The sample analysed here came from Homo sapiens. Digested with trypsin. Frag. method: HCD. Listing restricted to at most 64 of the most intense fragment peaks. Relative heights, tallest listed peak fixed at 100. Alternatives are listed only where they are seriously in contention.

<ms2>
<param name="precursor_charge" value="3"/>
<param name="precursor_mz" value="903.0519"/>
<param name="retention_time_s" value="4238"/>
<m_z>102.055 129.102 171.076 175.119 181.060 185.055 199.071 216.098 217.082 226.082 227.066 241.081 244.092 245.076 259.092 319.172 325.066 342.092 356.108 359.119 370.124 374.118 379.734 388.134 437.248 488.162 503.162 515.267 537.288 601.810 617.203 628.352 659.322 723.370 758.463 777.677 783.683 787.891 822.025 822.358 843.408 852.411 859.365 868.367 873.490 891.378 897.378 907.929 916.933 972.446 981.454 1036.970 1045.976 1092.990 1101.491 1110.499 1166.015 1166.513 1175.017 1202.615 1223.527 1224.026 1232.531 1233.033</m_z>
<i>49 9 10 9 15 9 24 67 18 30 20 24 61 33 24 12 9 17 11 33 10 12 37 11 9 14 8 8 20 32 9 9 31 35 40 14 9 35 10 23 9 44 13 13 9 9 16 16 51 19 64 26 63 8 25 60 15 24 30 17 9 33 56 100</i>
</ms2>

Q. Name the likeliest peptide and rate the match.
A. NEDEEEEEEEKDEAEDLLGRGSR (confidence 0.99)

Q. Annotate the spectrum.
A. 1233.03 y21++ 13C, 216.10 a2+, 981.45 y17++, 1045.98 y18++, 244.09 b2+, 1110.50 y19++, 1232.53 y21++, 916.93 y16++, 102.06 E immonium, 852.41 y15++, 758.46 y7+, 379.73 y7++, 723.37 y13++, 787.89 y14++, 1224.03 y21-NH3++, 245.08 internal ED, 359.12 b3+, 601.81 y11++, 659.32 y12++, 1175.02 y20++, 226.08 b2-H2O+, 1036.97 y18-H2O++, 1101.49 y19-H2O++, 241.08 internal EE-H2O, 259.09 internal EE, 1166.51 y20-NH3++, 822.36 y21+++ 13C, 537.29 y10++, 227.07 b2-NH3+, 972.45 y17-H2O++, 217.08 internal ED-CO, 1202.62 y11+, 342.09 b3-NH3+, 907.93 y16-H2O++, 897.38 precursor-NH3+++, 1166.02 y20-H2O++, 488.16 b4+, 319.17 y3+, 374.12 internal EDE, 356.11 internal EDE-H2O, 388.13 internal EEE, 822.03 y21+++, 370.12 internal EEE-H2O, 783.68 y20+++, 628.35 y6-NH3+, 437.25 y8++, 873.49 y8+, 617.20 b5+, 843.41 y15-H2O++, 175.12 y1+, 503.16 internal EDEE, 515.27 y5-NH3+